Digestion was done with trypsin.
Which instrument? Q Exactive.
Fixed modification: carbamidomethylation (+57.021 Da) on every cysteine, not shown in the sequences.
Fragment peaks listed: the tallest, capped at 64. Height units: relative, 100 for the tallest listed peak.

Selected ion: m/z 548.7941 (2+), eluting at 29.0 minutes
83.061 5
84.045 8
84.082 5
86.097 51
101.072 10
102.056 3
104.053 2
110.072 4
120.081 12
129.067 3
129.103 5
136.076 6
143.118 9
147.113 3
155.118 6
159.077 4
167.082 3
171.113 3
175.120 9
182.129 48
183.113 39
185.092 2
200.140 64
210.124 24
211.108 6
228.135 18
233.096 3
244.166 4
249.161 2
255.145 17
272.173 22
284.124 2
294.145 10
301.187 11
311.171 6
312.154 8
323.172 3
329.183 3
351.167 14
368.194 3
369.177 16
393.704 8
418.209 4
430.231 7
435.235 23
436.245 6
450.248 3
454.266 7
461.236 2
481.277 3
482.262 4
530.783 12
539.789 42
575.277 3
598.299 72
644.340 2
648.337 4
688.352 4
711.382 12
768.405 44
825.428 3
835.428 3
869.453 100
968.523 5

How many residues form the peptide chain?
The peptide has 9 residues.

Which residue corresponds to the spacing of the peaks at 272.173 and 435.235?
The residue matching the gap of 163.062 is tyrosine (Y), residue mass 163.063.

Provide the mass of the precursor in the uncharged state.
(m/z − 1.00728) × 2 = 1095.574 Da.

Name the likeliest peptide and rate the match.
QVTGIYYPR
Estimated probability: 99%
Next best: none close

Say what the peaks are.
175.120 [y1], 272.173 [y2], 435.235 [y3], 598.299 [y4], 711.382 [y5], 768.405 [y6], 869.453 [y7], 968.523 [y8], 228.135 [b2], 329.183 [b3], 255.145 [y2-NH3], 418.209 [y3-NH3], 210.124 [b2-H2O], 211.108 [b2-NH3], 311.171 [b3-H2O], 312.154 [b3-NH3], 368.194 [b4-H2O], 369.177 [b4-NH3], 481.277 [b5-H2O], 482.262 [b5-NH3], 644.340 [b6-H2O], 101.072 [a1], 200.140 [a2], 301.187 [a3], 539.789 [parent-H2O++], 143.118 [GI-CO internal], 159.077 [TG internal], 171.113 [GI internal], 84.045 [immonium Q-NH3], 86.097 [immonium L/I], 136.076 [immonium Y], 436.245 [y3 isotope]

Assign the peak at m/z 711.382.
m/z 711.382 represents y5, namely the last 5 residues (IYYPR), charge 1+.

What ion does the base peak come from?
The ion y7 gives the peak at m/z 869.453; it corresponds to the last 7 residues (TGIYYPR), charge 1+.

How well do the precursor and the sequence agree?
With a calculated m/z of 548.7929, the error comes to +2.1 ppm.